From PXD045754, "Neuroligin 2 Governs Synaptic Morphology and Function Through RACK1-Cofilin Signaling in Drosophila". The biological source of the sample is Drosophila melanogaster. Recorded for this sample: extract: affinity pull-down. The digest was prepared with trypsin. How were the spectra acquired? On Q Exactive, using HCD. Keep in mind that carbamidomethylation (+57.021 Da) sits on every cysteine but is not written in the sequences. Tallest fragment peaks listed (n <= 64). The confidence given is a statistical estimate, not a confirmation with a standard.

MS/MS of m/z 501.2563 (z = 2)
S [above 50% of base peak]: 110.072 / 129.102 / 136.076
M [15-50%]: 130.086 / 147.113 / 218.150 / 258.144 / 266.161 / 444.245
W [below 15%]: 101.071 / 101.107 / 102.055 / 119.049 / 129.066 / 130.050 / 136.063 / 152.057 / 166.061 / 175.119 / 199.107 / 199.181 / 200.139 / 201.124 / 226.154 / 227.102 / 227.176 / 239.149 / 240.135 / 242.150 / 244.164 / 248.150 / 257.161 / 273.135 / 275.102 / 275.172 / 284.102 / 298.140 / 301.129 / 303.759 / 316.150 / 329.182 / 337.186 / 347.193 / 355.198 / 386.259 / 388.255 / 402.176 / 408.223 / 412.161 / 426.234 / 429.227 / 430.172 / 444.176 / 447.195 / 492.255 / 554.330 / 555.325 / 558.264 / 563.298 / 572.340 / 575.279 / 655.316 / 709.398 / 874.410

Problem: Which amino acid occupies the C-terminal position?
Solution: K, lysine.

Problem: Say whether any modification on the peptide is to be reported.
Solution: Yes, this peptide carries acetylation on the N-terminus.

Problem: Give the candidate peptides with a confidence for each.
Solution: [Acetyl]-SYHKPEAK
Confidence in the match: 99%

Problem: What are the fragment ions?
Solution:
- imm(H), 110.07
- imm(Y), 136.08
- y1-H2O, 129.10
- y4, 444.25
- y2, 218.15
- y1, 147.11
- y1-NH3, 130.09
- int. HK, 266.16
- b3, 430.17
- y5, 572.34
- int. PEA, 298.14
- int. YH, 301.13
- int. PE, 227.10
- int. KPE, 355.20
- y2-H2O, 200.14
- b4, 558.26
- y4-H2O, 426.23
- a3, 402.18
- y3-H2O, 329.18
- int. YH-CO, 273.14
- y5-H2O, 554.33
- int. KPE-H2O, 337.19
- int. PE-CO, 199.11
- int. KP, 226.15
- b1, 130.05
- y3, 347.19
- a1, 102.06
- y6, 709.40
- b5, 655.32
- y2-NH3, 201.12
- b3-H2O, 412.16
- b2-H2O, 275.10
- precursor-H2O++, 492.26
- imm(K), 101.11
- int. YHK, 429.23

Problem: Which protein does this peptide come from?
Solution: transketolase (Tkt, Q9VHN7), residues 2 to 9.